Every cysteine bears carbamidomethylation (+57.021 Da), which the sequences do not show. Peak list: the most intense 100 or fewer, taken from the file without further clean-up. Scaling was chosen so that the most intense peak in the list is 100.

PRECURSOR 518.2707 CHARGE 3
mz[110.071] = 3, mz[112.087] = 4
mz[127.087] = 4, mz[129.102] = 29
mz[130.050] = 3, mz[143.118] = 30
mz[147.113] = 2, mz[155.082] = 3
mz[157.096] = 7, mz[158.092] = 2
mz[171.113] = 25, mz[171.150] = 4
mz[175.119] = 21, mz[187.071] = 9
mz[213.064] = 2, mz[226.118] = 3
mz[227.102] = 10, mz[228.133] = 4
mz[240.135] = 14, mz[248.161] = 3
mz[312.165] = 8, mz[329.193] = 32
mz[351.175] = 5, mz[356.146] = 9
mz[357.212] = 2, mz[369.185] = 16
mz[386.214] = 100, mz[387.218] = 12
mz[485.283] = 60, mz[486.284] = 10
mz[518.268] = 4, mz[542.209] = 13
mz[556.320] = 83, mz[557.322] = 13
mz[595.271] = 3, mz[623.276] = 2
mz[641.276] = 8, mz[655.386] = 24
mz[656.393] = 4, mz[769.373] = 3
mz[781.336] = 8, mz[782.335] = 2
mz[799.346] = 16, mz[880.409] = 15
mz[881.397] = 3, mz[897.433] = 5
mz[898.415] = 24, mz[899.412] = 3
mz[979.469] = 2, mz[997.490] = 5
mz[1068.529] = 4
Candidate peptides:
  EKPQ[Deamidated]EGEVVAVGPGR (confidence 0.95)
Precursor mass error: +0.6 ppm; Share of listed intensity explained: 94%; Bond coverage: 7 of 14; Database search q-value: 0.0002; Observed mass: 1551.790 Da; Residues the ladder does not order: E1-E7, P13-G14
Identified fragments: immonium R-17 (112.09), int. GP-28 (127.09), int. VG-28 (129.10), int. VA-28 (143.12), int. GP (155.08), int. VG (157.10), y1-17 (158.09), int. VA (171.11), y1 (175.12), int. EG (187.07), int. PQ[Deamidated] (227.10), int. AVG (228.13), b2-18 (240.14), y3-17 (312.17), y3 (329.19), int. PQ[Deamidated]E (356.15), y4-17 (369.19), y4 (386.21), y4 iso1 (387.22), y5 (485.28), y5 iso1 (486.28), precursor^3 (518.27), int. PQ[Deamidated]EGE (542.21), y6 (556.32), y6 iso1 (557.32), b5-18 (595.27), int. PQ[Deamidated]EGEV (641.28), y7 (655.39), y7 iso1 (656.39), b7-18 (781.34), b7-18 iso1 (782.34), b7 (799.35), b8-18 (880.41), b8 (898.42), b8 iso1 (899.41), b9-18 (979.47), b9 (997.49), b10 (1068.53)

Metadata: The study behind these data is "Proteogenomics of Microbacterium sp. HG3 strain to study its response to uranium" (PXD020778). Source organism: Microbacterium sp. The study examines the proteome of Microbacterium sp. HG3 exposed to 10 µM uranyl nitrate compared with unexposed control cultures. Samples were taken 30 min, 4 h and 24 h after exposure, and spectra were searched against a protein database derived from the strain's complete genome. Sample details: strain: HG3. The digesting enzyme was trypsin. The data come from Q Exactive HF.